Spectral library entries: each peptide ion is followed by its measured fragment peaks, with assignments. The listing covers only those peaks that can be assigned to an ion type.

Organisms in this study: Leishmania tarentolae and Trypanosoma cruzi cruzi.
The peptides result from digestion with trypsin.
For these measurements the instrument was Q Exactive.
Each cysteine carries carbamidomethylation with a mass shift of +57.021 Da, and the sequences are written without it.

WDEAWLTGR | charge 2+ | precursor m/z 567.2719
84.045 0.097 <imm. E-H2O>
86.097 0.445 <imm. L/I>
102.056 0.146 <imm. E>
159.092 1.000 <imm. W>
175.119 0.117 <y1+>
302.114 0.178 <b2+>
333.188 0.197 <y3+>
446.273 0.329 <y4+>
632.353 0.195 <y5+>
703.388 0.182 <y6+>
832.430 0.403 <y7+>
947.453 0.304 <y8+>
Estimated probability: 0.99

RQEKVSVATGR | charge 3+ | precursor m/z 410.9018
112.087 0.095 <imm. R-NH3>
159.113 0.663 <internal VS-CO>
187.107 0.179 <internal VS>
312.186 0.252 <b5-H2O++>
321.190 0.325 <b5++>
333.188 0.224 <y3+>
400.244 0.206 <y8-H2O++>
404.224 0.754 <y4+>
414.207 0.211 <b3+>
503.291 0.311 <y5+>
542.305 0.401 <b4+>
590.326 1.000 <y6+>
Estimated probability: 0.99

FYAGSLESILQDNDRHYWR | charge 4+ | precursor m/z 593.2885
175.118 0.243 <y1+>
283.142 0.559 <a2+>
311.139 0.135 <b2+>
409.213 0.112 <y5++>
523.750 0.272 <y7++>
645.290 0.207 <y9++>
701.833 0.908 <y10++>
758.377 0.125 <y11++>
801.891 1.000 <y12++>
857.405 0.194 <y13-H2O++>
866.408 0.586 <y13++>
994.985 0.213 <y16++>
Estimated probability: 0.99